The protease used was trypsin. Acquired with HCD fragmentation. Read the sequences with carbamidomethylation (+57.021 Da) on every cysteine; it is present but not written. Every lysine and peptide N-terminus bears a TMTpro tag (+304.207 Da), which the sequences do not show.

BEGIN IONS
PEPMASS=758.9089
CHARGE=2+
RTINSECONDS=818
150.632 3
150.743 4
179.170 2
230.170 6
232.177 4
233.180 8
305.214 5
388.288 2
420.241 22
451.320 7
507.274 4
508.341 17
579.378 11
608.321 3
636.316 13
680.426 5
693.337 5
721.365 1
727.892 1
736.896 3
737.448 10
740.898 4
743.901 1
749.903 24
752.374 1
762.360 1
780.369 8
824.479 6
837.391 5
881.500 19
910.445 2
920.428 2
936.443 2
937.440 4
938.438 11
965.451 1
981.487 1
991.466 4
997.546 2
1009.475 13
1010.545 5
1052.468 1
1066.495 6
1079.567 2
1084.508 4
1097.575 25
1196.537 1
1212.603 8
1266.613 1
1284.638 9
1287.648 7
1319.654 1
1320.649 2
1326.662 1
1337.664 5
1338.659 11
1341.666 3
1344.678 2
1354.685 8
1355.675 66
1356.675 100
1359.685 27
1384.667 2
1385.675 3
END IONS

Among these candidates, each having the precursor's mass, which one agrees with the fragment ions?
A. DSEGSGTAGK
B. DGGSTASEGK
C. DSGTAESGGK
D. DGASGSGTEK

A. Matched b and y ions per candidate: 18 for A, 6 for B, 8 for C and 5 for D.

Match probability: 99%
Assigned peaks: 305.21: tag ion, 420.24: b1, 451.32: y1, 507.27: b2, 508.34: y2, 579.38: y3, 608.32: a3, 636.32: b3, 680.43: y4, 693.34: b4, 737.45: y5, 749.90: prec-H2O++, 752.37: a5, 762.36: b5-H2O, 780.37: b5, 824.48: y6, 837.39: b6, 881.50: y7, 910.45: a7, 920.43: b7-H2O, 938.44: b7, 981.49: a8, 991.47: b8-H2O, 1009.48: b8, 1010.55: y8, 1066.50: b9, 1079.57: y9-H2O, 1097.58: y9